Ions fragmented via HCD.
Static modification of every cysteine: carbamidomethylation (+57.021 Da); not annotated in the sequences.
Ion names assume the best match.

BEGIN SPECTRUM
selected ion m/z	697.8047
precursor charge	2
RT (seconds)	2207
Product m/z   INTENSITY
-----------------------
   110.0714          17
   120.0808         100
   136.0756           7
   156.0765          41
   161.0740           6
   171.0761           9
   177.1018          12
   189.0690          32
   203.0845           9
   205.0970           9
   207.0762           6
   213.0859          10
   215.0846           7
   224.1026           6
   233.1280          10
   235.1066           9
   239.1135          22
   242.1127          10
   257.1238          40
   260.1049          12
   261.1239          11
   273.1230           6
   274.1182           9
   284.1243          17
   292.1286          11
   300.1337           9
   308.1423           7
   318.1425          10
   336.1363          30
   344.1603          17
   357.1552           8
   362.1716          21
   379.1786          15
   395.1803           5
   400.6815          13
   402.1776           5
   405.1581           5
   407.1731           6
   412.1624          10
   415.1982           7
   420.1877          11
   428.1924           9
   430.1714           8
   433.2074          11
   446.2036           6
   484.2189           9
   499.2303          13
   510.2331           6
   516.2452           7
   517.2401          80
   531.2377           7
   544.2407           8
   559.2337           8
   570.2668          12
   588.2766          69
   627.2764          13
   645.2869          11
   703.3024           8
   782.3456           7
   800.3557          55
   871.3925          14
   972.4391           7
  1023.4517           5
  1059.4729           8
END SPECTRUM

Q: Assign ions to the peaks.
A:
110.07 immonium H
120.08 immonium F
136.08 immonium Y
156.08 y1+
161.07 a2+
177.10 int(GF-CO)
189.07 b2+
205.10 int(GF)
213.09 int(PD)
233.13 int(PY-CO)
235.11 int(FS)
239.11 y2-H2O+
257.12 y2+
261.12 int(PY)
274.12 int(GFS-H2O)
284.12 int(APD)
292.13 int(GFS)
308.14 a3+
336.14 b3+
344.16 int(PYT-H2O)
362.17 int(PYT)
400.68 y7++
402.18 y3-H2O+
405.16 b4-H2O+
420.19 y3+
433.21 int(APYT)
499.23 y4-H2O+
517.24 y4+
544.24 int(PDAPY)
570.27 y5-H2O+
588.28 y5+
645.29 int(PDAPYT)
703.30 y6+
782.35 y7-H2O+
800.36 y7+
871.39 y8+
972.44 y9+
1059.47 y10+

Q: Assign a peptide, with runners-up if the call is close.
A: MGFSTAPDAPYTH
Probability correct: 0.99

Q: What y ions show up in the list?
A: y1, y2, y3, y4, y5, y6, y7, y8, y9 and y10.

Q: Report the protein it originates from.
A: Protein arginine N-methyltransferase 8 (PRMT8, Q9NR22), residues 322 to 334.